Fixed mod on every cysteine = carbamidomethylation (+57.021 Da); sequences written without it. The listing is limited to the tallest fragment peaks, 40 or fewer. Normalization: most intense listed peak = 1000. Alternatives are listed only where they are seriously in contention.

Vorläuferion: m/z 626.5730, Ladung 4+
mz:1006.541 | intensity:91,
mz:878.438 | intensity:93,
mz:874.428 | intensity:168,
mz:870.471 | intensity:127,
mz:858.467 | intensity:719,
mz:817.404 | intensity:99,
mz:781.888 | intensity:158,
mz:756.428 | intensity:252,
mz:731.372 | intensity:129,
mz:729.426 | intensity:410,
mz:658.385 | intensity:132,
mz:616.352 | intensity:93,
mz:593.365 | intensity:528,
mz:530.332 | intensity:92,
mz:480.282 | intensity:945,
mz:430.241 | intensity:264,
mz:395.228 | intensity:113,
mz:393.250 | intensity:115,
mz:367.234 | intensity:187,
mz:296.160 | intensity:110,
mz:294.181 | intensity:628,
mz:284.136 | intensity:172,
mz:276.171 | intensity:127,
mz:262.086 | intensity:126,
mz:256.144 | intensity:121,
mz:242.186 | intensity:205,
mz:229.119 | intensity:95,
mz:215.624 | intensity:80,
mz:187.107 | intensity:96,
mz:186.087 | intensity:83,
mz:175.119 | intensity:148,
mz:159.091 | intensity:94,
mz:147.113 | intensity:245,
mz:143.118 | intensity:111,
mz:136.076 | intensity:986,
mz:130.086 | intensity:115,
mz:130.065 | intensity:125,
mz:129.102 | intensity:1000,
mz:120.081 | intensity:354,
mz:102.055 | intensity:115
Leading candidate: LKTCIDFKPWSGEANYISVFK (0.99)
Mods: only the fixed ones | Organism: Mus musculus | Observed mass: 2502.263 Da
Assignments: [(147.11, "y1"), (294.18, "y2"), (393.25, "y3"), (480.28, "y4"), (593.37, "y5"), (756.43, "y6"), (870.47, "y7"), (242.19, "b2"), (616.35, "b5"), (731.37, "b6"), (878.44, "b7"), (1006.54, "b8"), (781.89, "b13(2+)"), (817.40, "b14(2+)"), (874.43, "b15(2+)"), (129.10, "y1-18"), (130.09, "y1-17"), (276.17, "y2-18"), (186.09, "internal AN"), (187.11, "internal SV"), (229.12, "internal ID"), (262.09, "internal TC"), (102.06, "E immonium"), (120.08, "F immonium"), (136.08, "Y immonium"), (159.09, "W immonium")]

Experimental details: Material from Mus musculus was analysed. The sample: genotype: wild type; material: kidney; extract: integral membrane fraction (carbonate-extracted); time: adult. Digestion: trypsin.